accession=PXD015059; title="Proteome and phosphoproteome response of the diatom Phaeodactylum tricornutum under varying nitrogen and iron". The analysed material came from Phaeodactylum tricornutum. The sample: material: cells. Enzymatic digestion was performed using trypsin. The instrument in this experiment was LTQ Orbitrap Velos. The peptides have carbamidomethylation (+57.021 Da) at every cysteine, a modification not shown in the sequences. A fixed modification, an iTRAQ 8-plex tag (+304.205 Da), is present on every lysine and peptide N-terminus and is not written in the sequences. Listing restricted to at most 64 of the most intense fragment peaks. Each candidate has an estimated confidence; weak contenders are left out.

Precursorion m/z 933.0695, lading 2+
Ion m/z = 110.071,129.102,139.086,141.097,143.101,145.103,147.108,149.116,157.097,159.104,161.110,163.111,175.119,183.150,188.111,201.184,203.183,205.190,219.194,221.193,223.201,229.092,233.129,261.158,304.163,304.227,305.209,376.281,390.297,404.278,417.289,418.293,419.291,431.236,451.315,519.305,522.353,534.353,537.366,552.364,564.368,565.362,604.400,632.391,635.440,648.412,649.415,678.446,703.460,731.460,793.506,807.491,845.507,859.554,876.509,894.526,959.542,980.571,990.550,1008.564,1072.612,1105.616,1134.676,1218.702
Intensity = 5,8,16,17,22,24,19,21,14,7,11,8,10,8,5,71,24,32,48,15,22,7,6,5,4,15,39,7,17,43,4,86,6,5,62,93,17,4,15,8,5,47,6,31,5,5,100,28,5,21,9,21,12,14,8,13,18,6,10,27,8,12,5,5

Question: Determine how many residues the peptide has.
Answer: Residue count: 12.

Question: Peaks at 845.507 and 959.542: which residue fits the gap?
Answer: The difference is 114.035, which corresponds to asparagine (N), residue mass 114.043.

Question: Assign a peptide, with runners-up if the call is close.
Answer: VDLVNNLGTIAK
Certainty: very strong
Other possibilities: none

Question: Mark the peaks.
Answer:
305.21 intact tag
376.28 a1
404.28 b1
451.32 y1
519.31 b2
522.35 y2
604.40 a3
632.39 b3
635.44 y3
703.46 a4
731.46 b4
793.51 y5
845.51 b5
959.54 b6
1072.61 b7
1134.68 y8

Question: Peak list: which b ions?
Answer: b1, b2, b3, b4, b5, b6 and b7.

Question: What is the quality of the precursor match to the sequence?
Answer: Theory gives m/z 933.0694; the error is then +0.1 ppm.